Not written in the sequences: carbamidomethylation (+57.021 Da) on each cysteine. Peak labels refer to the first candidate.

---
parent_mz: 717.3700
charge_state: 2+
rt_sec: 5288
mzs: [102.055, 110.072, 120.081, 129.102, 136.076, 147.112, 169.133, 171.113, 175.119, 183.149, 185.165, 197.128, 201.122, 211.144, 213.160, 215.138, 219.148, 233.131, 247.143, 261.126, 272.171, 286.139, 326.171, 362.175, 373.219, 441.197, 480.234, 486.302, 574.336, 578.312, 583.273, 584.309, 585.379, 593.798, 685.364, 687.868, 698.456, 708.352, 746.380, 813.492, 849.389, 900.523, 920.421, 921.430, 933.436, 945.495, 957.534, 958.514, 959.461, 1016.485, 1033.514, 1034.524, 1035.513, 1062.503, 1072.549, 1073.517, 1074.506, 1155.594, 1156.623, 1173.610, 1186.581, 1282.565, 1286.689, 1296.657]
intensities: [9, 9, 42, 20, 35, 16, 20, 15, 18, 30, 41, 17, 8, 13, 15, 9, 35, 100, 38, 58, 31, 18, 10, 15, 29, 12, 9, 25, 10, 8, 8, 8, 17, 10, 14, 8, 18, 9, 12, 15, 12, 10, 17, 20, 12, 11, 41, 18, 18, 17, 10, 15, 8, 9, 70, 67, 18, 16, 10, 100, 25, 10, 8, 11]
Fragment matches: 175.12 (y(1)) | 272.17 (y(2)) | 373.22 (y(3)) | 486.30 (y(4)) | 698.46 (y(6)) | 957.53 (y(9)) | 1173.61 (y(11)) | 1286.69 (y(12)) | 261.13 (b(2)) | 362.18 (b(3)) | 1155.59 (y(11)-18) | 197.13 (b(2)-64) | 233.13 (a(2)) | 685.36 (precursor-64^2) | 185.17 (int. LV-28) | 213.16 (int. LV) | 215.14 (int. LT)
Putative peptide: M[Oxidation]LTDGSDLVLTPR, 99%
Modifications: oxidation on M1; Molecular formula: C60H104N16O22S; Theoretical neutral mass: 1432.7232 Da; Bonds covered: 9 of 12; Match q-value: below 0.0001; Measured neutral mass: 1432.725 Da

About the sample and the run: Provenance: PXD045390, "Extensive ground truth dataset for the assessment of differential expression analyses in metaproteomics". Proteolysis was carried out with trypsin. Run on Orbitrap Exploris 480, fragmented with HCD.